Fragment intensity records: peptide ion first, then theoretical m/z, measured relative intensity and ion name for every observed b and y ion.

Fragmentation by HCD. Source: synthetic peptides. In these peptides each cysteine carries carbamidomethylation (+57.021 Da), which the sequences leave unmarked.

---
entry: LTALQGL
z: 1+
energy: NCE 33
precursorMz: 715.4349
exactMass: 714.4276
MZ: [132.102,189.123,215.139,286.176,317.182,399.260,430.266,501.303,527.319,584.340]
abundance: [23,5,31,100,64,56,18,8,23,10]
assignment: ["y1+","y2+","b2+","b3+","y3+","b4+","y4+","y5+","b5+","b6+"]

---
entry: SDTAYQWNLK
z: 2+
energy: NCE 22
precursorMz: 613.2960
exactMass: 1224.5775
MZ: [147.113,203.066,260.197,304.114,374.240,375.151,426.224,461.743,512.267,538.214,560.319,666.273,688.378,851.441,922.478,1023.526,1079.479,1138.553]
abundance: [18,25,7,29,13,23,7,3,42,14,35,9,50,100,41,24,7,3]
assignment: ["y1+","b2+","y2+","b3+","y3+","b4+","y6++","y7++","y8++","b5+","y4+","b6+","y5+","y6+","y7+","y8+","b9+","y9+"]

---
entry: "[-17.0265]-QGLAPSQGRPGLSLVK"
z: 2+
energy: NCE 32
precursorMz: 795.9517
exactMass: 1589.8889
MZ: [147.113,246.181,282.145,353.182,359.265,446.297,527.822,537.267,571.338,573.307,616.823,619.864,655.383,711.925,713.456,722.347,869.557,878.448,926.578,1032.522,1054.637,1141.669,1145.606,1232.638,1238.722,1309.759,1345.722,1444.791]
abundance: [44,29,43,21,6,9,3,4,3,1,1,100,18,2,14,3,2,16,15,2,7,9,6,13,44,1,23,14]
assignment: ["y1+","y2+","b3+","b4+","y3+","y4+","y10++","b6+","y11++","b12++","b13++","y12++","y13++","y14++","y7+","b8+","y8+","b9+","y9+","b11+","y10+","y11+","b12+","b13+","y12+","y13+","b14+","b15+"]

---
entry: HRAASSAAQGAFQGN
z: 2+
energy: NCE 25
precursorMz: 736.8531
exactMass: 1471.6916
MZ: [133.061,190.082,294.167,318.141,365.204,436.242,440.723,465.209,469.234,504.752,523.274,536.246,578.286,593.268,610.306,642.316,670.826,681.343,721.326,752.380,792.363,880.438,937.460,950.433,1008.497,1037.465,1155.565,1179.539,1283.624,1335.640]
abundance: [4,3,8,23,3,8,4,18,14,34,4,3,30,14,2,100,63,12,11,22,7,32,9,2,37,3,34,3,3,2]
assignment: ["y1+","y2+","b2+","y3+","b3+","b4+","b9++","y4+","b10++","b11++","b5+","y5+","b12++","y6+","b6+","b13++","b14++","b7+","y7+","b8+","y8+","b9+","b10+","y10+","b11+","y11+","b12+","y13+","b13+","y14+"]

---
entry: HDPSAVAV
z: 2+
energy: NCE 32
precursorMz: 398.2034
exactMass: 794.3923
MZ: [118.086,189.123,253.093,350.146,437.178,508.215,607.283,678.321]
abundance: [54,48,100,1,9,82,51,11]
assignment: ["y1+","y2+","b2+","b3+","b4+","b5+","b6+","b7+"]

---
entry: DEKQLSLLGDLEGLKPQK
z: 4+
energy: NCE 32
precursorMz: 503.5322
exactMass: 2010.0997
MZ: [147.113,245.077,335.716,351.177,372.224,373.172,399.899,400.237,456.779,500.319,501.230,514.293,542.803,599.346,614.314,655.888,670.425,699.404,701.346,799.467,814.430,912.551,1027.578,1084.600]
abundance: [22,6,3,8,45,6,4,10,24,15,17,19,100,62,11,15,46,12,18,30,17,10,3,12]
assignment: ["y1+","b2+","y6++","b6++","y3+","b3+","y11+++","y7++","y8++","y4+","b4+","y9++","y10++","y11++","b5+","y12++","y6+","y13++","b6+","y7+","b7+","y8+","y9+","y10+"]